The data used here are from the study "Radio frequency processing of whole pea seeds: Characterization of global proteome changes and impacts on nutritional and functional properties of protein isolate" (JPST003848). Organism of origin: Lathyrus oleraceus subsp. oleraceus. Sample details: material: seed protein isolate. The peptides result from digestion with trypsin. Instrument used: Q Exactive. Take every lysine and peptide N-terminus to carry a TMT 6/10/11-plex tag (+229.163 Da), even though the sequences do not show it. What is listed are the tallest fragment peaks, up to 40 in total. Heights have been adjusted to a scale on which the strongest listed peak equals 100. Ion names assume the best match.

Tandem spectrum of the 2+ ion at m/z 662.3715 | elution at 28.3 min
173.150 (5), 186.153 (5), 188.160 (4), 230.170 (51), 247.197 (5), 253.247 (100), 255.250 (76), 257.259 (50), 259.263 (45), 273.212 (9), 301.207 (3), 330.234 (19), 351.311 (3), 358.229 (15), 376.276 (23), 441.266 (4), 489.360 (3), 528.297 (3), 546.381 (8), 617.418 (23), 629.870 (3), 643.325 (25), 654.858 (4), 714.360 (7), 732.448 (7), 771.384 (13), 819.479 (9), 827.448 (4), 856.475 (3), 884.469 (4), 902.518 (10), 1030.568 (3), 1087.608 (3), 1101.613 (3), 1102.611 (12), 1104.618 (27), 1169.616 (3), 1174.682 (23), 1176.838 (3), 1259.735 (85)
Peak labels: 376.276 is y1 +K; 489.360 is y2 +I; 546.381 is y3 +G; 617.418 is y4 +A; 732.448 is y5 +D; 819.479 is y6 +S; 358.229 is b1 +Q; 902.518 is y7-CH4SO; 441.266 is b2-CH4SO; 528.297 is b3-CH4SO; 643.325 is b4-CH4SO; 714.360 is b5-CH4SO; 771.384 is b6-CH4SO; 884.469 is b7-CH4SO; 330.234 is a1; 230.170 is cleaved tag
Candidate: QM[+15.9949]SDAGIK
Estimated confidence: secure, 99%
Modified residues: oxidation on M2 | Chemical formula: C50[13C]8H100N12[15N]2O18S | Precursor error: +1.1 ppm | Cleavages seen: 7 of 7 | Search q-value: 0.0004 | Species: Pisum sativum | Residues whose order the peaks leave open: none